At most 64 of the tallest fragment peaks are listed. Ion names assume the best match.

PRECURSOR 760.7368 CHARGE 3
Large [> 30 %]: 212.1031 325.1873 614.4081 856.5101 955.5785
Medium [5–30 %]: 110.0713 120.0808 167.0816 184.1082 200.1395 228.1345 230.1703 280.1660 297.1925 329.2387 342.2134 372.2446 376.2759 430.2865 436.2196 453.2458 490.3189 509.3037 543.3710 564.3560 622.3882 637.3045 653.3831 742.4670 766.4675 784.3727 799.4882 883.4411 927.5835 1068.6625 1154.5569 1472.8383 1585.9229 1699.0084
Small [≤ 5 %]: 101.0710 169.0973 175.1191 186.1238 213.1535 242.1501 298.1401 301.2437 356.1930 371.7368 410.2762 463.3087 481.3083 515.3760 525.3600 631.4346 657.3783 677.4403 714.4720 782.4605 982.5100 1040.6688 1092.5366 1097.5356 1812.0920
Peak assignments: imm F 120.0808 | whole tag 230.1703 | y1 376.2759 | y2 490.3189 | b3 637.3045 | y3 653.3831 | y4 766.4675 | b4 784.3727 | b5 883.4411 | b6 982.5100 | b7 1097.5356 | b8 1154.5569
Best candidate: [TMT6plex]-YEDFVVDGFNVLYNK[TMT6plex], probability 0.90
Elemental formula: C102[13C]8H160N20[15N]2O30
Precursor error: +0.3 ppm
Bond coverage: 10 of 14
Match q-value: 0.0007
Measured neutral mass: 2279.189 Da
Order taken from the database: Y1-D3, F9-V11

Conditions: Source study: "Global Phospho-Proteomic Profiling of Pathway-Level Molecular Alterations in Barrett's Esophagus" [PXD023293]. The sample was sourced from Homo sapiens. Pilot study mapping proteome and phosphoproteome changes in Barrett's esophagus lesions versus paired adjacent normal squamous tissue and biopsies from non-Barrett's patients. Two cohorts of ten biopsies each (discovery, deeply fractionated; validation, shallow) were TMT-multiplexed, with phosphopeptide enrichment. Recorded for this sample: material: esophageal biopsy; multiplexed: Barrett's esophagus, paired adjacent normal and non-Barrett's control biopsies. Protein digestion was performed with trypsin. MS/MS acquired on Q Exactive HF-X. Peaks come from MaxQuant's processed lists, in which most multiply charged fragments are given as 1+.